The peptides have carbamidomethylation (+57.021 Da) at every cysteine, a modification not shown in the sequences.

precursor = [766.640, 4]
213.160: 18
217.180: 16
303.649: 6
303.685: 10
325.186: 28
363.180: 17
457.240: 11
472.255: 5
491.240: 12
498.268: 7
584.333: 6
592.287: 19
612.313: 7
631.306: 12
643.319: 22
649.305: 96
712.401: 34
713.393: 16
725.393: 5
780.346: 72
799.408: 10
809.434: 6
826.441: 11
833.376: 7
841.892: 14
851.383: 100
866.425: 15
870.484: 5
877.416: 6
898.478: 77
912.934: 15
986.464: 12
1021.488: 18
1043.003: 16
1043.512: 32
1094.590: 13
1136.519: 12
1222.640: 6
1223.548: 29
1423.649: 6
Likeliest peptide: VGVKEAGAWPVQFGTITVSDGIAMGTQGMR 99%
Modified residues: none; Elemental formula: C134H215N37O41S2; Monoisotopic mass: 3062.5318 Da
Matched peaks:
mz,ion
325.186,internal-PVQ
363.180,y3
472.255,internal-PVQF
491.240,y4
498.268,b10^2
584.333,b6
592.287,y5
631.306,y6-H2O
649.305,y6
712.401,b8
780.346,y7
833.376,y8-H2O
851.383,y8
870.484,a9
898.478,b9
912.934,y18-NH3^2
1021.488,y10
1094.590,b11
1136.519,y11
1222.640,b12
1223.548,y12
1423.649,y14

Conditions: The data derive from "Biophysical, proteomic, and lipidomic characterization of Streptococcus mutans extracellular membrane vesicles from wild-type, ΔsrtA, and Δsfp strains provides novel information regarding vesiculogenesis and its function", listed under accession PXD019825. Sample source (organism): Streptococcus mutans serotype C. Sample conditions: material: cytoplasmic membrane; medium: Terleckyj defined medium; genotype: wild type. Digestion: trypsin. Data acquired on Q Exactive HF.